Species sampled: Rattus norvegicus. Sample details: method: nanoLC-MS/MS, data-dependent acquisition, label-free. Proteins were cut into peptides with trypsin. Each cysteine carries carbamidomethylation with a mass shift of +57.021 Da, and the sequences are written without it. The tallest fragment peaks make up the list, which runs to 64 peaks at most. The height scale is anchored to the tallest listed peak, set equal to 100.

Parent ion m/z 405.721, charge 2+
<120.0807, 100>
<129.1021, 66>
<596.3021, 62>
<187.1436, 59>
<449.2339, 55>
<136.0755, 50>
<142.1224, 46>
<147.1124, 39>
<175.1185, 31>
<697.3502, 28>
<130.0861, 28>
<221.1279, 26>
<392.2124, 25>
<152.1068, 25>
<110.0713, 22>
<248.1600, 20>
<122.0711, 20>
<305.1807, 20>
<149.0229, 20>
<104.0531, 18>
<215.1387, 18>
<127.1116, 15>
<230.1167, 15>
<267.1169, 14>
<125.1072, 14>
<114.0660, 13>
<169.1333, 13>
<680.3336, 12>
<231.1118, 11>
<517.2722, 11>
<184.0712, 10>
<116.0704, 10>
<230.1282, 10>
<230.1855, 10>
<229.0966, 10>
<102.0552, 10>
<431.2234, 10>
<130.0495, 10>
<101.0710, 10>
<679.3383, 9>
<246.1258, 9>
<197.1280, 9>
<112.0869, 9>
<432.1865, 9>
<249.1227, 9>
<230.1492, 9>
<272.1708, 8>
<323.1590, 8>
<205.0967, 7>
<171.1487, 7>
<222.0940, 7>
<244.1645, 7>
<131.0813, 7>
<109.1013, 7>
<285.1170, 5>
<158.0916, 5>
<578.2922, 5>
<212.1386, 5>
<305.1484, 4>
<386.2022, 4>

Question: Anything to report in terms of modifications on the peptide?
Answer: No reportable modification.

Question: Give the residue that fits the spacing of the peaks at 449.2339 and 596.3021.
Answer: The gap equals 147.0682 and corresponds to phenylalanine (F), which has a residue mass of 147.0684.

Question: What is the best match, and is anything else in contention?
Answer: LTFGSGTK (99%)

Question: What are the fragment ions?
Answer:
ion	m/z
y1	147.1124
y2	248.1600
y3	305.1807
y4	392.2124
y5	449.2339
y6	596.3021
y7	697.3502
b2	215.1387
y1-H2O	129.1021
y1-NH3	130.0861
y2-H2O	230.1492
y5-H2O	431.2234
y6-H2O	578.2922
y7-H2O	679.3383
b2-H2O	197.1280
a2	187.1436
internal-FG	205.0967
internal-TF-CO	221.1279
internal-TF-H2O	231.1118
internal-TF	249.1227
immonium F	120.0807

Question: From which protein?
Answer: Anti-F4/80 kappa light chain variable region (A0A142BM04), residues 127 to 134.

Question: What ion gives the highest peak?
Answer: m/z: 120.0807 | Ion: immonium F | Description: the immonium ion of phenylalanine